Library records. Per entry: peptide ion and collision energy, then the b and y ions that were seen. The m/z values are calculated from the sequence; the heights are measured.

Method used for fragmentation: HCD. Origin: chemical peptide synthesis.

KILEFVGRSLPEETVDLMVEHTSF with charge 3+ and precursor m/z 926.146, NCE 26
{166.086, 209} [y1]
{242.186, 419} [b2]
{253.118, 93} [y2]
{354.166, 163} [y3]
{355.270, 233} [b3]
{484.313, 186} [b4]
{491.225, 582} [y4]
{515.806, 140} [b9++]
{572.348, 767} [b10++]
{620.267, 395} [y5]
{620.874, 116} [b11++]
{631.381, 93} [b5]
{685.396, 349} [b12++]
{719.336, 372} [y6]
{730.450, 209} [b6]
{749.917, 442} [b13++]
{800.441, 628} [b14++]
{817.374, 395} [y14++]
{849.975, 488} [b15++]
{850.376, 233} [y7]
{907.488, 977} [b16++]
{917.432, 186} [y16++]
{963.460, 279} [y8]
{964.030, 605} [b17++]
{1023.994, 326} [y18++]
{1029.551, 442} [b18++]
{1030.604, 93} [b9]
{1073.528, 279} [y19++]
{1078.487, 535} [y9]
{1079.085, 279} [b19++]
{1143.688, 698} [b10]
{1147.062, 465} [y20++]
{1177.556, 186} [y10]
{1211.583, 419} [y21++]
{1268.125, 1000} [y22++]
{1324.667, 256} [y23++]
{1407.646, 93} [y12]

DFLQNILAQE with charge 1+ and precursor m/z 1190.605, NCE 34
{263.103, 760} [b2]
{276.119, 170} [y2]
{347.156, 100} [y3]
{376.187, 760} [b3]
{460.240, 60} [y4]
{504.245, 420} [b4]
{618.288, 870} [b5]
{687.367, 30} [y6]
{731.372, 1000} [b6]
{844.456, 120} [b7]
{915.493, 60} [b8]

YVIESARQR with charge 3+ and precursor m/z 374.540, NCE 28
{175.119, 20} [y1]
{263.139, 40} [b2]
{309.178, 70} [y5++]
{373.699, 90} [y6++]
{430.241, 1000} [y7++]
{479.775, 400} [y8++]
{617.348, 10} [y5]
{746.390, 10} [y6]

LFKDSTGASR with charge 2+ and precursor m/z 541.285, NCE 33
{175.119, 50} [y1]
{261.160, 110} [b2]
{262.151, 20} [y2]
{333.188, 20} [y3]
{389.255, 10} [b3]
{390.210, 90} [y4]
{411.209, 1000} [y8++]
{484.743, 550} [y9++]
{491.257, 120} [y5]
{504.282, 90} [b4]
{578.289, 470} [y6]
{591.314, 10} [b5]
{693.316, 1000} [y7]
{821.411, 630} [y8]
{968.480, 80} [y9]

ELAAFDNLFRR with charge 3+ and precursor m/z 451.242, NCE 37
{175.119, 440} [y1]
{239.648, 10} [y3++]
{243.134, 70} [b2]
{296.190, 60} [y4++]
{331.220, 20} [y2]
{353.211, 1000} [y5++]
{410.725, 250} [y6++]
{478.288, 50} [y3]
{484.259, 610} [y7++]
{519.778, 630} [y8++]
{555.296, 630} [y9++]
{591.373, 20} [y4]
{611.838, 20} [y10++]
{705.415, 30} [y5]
{820.442, 40} [y6]
{1021.499, 30} [b9]

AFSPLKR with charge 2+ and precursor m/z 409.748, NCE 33
{175.119, 260} [y1]
{219.113, 320} [b2]
{257.179, 290} [y4++]
{300.695, 290} [y5++]
{303.214, 80} [y2]
{306.145, 50} [b3]
{374.229, 50} [y6++]
{416.298, 130} [y3]
{513.351, 780} [y4]
{600.383, 1000} [y5]
{747.451, 80} [y6]

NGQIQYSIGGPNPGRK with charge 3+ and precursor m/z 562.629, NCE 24
{147.113, 20} [y1]
{172.072, 92} [b2]
{300.130, 286} [b3]
{334.696, 10} [y6++]
{363.206, 51} [y7++]
{391.717, 71} [y8++]
{413.214, 61} [b4]
{448.259, 10} [y9++]
{457.288, 41} [y4]
{491.775, 153} [y10++]
{573.307, 408} [y11++]
{637.336, 816} [y12++]
{693.878, 1000} [y13++]
{757.907, 214} [y14++]
{782.427, 92} [y8]
{786.418, 163} [y15++]

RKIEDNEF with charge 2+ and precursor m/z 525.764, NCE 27
{166.086, 410} [y1]
{285.203, 40} [b2]
{295.129, 60} [y2]
{321.682, 60} [b5++]
{378.704, 110} [b6++]
{398.287, 110} [b3]
{409.172, 40} [y3]
{443.225, 1000} [b7++]
{527.330, 180} [b4]
{642.357, 390} [b5]
{756.400, 420} [b6]
{885.442, 440} [b7]

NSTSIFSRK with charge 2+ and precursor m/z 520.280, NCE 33
{147.113, 220} [y1]
{202.082, 330} [b2]
{303.130, 50} [b3]
{303.214, 40} [y2]
{325.703, 60} [y5++]
{369.219, 100} [y6++]
{390.246, 180} [y3]
{419.743, 200} [y7++]
{463.259, 190} [y8++]
{503.246, 40} [b5]
{537.314, 810} [y4]
{650.398, 420} [y5]
{737.430, 1000} [y6]
{838.478, 820} [y7]
{893.448, 40} [b8]
{925.510, 140} [y8]

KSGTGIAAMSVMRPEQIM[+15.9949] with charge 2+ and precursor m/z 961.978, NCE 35
{166.053, 1000} [y1]
{216.134, 341} [b2]
{279.137, 227} [y2]
{374.203, 205} [b4]
{431.225, 364} [b5]
{544.309, 705} [b6]
{615.346, 364} [b7]
{633.291, 387} [y5]
{686.383, 296} [b8]
{758.884, 318} [b15++]
{789.392, 227} [y6]
{822.913, 364} [b16++]
{879.456, 159} [b17++]
{920.433, 364} [y7]
{1106.533, 477} [y9]
{1237.574, 614} [y10]
{1308.611, 432} [y11]
{1379.648, 546} [y12]

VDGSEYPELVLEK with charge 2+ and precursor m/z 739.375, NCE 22
{147.113, 40} [y1]
{215.103, 180} [b2]
{272.124, 70} [b3]
{276.155, 40} [y2]
{359.156, 80} [b4]
{389.239, 170} [y3]
{488.199, 150} [b5]
{488.308, 60} [y4]
{495.779, 10} [y8++]
{601.392, 20} [y5]
{632.327, 70} [y11++]
{651.262, 190} [b6]
{689.840, 40} [y12++]
{827.487, 1000} [y7]
{990.551, 540} [y8]
{1089.510, 80} [b10]
{1119.593, 220} [y9]
{1202.594, 30} [b11]
{1206.625, 70} [y10]
{1263.647, 230} [y11]
{1331.637, 20} [b12]
{1378.674, 90} [y12]